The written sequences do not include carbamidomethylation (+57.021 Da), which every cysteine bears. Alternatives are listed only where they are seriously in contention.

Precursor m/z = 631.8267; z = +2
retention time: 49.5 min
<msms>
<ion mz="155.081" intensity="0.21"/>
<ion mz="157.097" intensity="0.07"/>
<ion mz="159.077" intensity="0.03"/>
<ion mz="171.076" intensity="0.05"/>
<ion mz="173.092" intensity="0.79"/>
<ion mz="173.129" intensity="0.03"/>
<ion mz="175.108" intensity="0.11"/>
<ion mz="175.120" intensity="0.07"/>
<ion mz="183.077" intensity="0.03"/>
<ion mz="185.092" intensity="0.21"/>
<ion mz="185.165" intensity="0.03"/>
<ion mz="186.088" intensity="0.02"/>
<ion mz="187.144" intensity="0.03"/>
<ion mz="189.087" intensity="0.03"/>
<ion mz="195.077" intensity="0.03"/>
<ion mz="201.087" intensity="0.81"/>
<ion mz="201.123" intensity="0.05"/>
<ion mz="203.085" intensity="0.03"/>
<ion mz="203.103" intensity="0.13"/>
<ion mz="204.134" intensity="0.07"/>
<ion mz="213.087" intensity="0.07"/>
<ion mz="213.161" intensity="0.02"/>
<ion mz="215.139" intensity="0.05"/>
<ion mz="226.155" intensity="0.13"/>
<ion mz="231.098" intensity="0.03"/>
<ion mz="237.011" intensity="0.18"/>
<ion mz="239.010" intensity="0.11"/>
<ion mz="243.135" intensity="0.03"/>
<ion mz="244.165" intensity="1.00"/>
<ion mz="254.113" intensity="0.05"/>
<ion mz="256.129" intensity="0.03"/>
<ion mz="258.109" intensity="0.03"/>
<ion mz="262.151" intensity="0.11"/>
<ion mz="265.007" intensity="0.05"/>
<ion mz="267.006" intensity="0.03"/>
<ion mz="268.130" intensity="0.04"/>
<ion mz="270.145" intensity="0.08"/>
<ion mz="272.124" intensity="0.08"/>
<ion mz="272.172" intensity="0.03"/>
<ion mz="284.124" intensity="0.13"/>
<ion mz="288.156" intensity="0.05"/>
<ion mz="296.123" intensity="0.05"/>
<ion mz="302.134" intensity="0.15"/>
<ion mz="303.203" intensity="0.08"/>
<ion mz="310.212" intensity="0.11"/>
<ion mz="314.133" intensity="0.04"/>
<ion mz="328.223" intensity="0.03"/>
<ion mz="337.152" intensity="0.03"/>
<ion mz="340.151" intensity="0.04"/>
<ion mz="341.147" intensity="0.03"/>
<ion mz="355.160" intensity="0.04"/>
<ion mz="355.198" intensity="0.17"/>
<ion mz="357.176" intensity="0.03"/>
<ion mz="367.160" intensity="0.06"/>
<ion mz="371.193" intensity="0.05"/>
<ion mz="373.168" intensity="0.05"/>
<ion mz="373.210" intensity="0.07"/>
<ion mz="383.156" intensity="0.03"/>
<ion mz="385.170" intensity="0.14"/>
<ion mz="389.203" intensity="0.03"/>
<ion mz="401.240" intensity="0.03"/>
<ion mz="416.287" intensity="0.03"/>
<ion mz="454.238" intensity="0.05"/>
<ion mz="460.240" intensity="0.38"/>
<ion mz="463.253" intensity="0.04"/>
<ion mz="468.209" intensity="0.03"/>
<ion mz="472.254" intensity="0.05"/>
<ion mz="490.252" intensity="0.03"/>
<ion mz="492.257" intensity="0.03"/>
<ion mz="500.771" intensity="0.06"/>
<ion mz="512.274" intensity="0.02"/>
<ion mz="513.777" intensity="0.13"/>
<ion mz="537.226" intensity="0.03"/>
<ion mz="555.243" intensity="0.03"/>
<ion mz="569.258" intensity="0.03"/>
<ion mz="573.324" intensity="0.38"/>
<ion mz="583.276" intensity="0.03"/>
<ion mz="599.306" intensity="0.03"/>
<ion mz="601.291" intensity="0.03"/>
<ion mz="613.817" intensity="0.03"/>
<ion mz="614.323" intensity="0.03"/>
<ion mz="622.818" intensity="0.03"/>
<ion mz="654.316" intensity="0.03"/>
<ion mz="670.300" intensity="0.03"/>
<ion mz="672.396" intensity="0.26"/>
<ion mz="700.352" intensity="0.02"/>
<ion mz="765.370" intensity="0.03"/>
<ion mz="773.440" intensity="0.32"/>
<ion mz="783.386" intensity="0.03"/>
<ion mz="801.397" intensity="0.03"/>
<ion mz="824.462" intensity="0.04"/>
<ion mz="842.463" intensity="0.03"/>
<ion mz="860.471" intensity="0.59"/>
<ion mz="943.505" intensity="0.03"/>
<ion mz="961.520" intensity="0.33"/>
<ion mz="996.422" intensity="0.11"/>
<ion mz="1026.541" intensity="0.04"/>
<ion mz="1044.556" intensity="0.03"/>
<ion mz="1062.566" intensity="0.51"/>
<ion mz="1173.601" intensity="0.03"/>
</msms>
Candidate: AETTSTVISEPK - very high
Elemental formula: C53H91N13O22 | Precursor error: -1.0 ppm | Explained intensity: 71% | Backbone bonds with an ion: 9 of 11 | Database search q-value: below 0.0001 | Protein: Efflux transporter, RND family, MFP subunit (SPO2331, Q5LR01) | Protein's organism: Ruegeria pomeroyi
Fragment annotation:
mz,ion
244.165,y2+
201.087,b2+
173.092,a2+
860.471,y8+
1062.566,y10+
573.324,y5+
460.240,y4+
961.520,y9+
773.440,y7+
672.396,y6+
185.092,int. TT-H2O
355.198,y3-H2O+
302.134,b3+
385.170,b4-H2O+
284.124,b3-H2O+
226.155,y2-H2O+
203.103,int. TT
175.108,int. TT-CO
270.145,int. STV-H2O
213.087,int. ET-H2O
373.210,y3+
288.156,int. STV
171.076,int. TS-H2O
201.123,int. TV
296.123,int. SEP-H2O
472.254,y9-H2O++
314.133,int. SEP
401.240,int. STVI
185.165,int. VI-CO
189.087,int. TS
943.505,y9-H2O+
389.203,int. TSTV
1044.556,y10-H2O+
231.098,int. ET
1173.601,y11-H2O+
183.077,b2-H2O+
173.129,int. TV-CO
622.818,prec-H2O++
842.463,y8-H2O+
213.161,int. VI

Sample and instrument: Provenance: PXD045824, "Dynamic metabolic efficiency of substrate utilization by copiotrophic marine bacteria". The study's record names Alteromonas macleodii and Ruegeria pomeroyi DSS-3. Experimental condition: strain: DSS-3; material: cells; medium: acetate. The proteins had been digested by trypsin. Spectra from Orbitrap Fusion.